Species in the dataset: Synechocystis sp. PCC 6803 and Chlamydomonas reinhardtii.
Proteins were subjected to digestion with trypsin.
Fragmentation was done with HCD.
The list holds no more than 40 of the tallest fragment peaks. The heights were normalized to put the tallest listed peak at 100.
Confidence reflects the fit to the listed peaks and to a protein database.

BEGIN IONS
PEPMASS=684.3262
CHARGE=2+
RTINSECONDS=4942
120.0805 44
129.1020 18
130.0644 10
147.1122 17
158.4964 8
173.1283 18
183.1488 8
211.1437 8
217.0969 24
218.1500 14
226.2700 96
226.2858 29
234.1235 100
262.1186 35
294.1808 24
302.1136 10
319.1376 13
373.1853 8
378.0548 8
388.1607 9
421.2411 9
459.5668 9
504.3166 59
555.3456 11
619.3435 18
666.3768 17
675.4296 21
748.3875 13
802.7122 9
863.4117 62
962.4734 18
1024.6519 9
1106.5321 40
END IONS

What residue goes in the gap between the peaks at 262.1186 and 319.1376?
The gap is 57.0190, which matches glycine (G), residue mass 57.0215.

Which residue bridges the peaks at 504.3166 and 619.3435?
The spacing comes out at 115.0269. That corresponds to aspartate (D), residue mass 115.0269.

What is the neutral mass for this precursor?
A neutral mass of 1366.638 Da follows from (m/z − 1.00728) × 2.

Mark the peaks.
ion	m/z
y1 +K	147.11
y2 +F	294.18
y4 +PI	504.32
y5 +D	619.34
y6 +E	748.39
y7 +N[Deamidated]	863.41
y8 +V	962.47
y10 +GS	1106.53
b2 +NF	262.12
b3 +G	319.14
y1-H2O	129.10
b3-NH3	302.11
b4-H2O	388.16
a2	234.12
int. PI-CO	183.15
int. PI	211.14
immonium F	120.08

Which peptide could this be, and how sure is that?
  NFGSVN[Deamidated]EDPIFK [99%]

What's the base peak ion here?
You are looking at a2 at m/z 234.1235, which corresponds to the first 2 residues (NF), charge 1+, minus CO.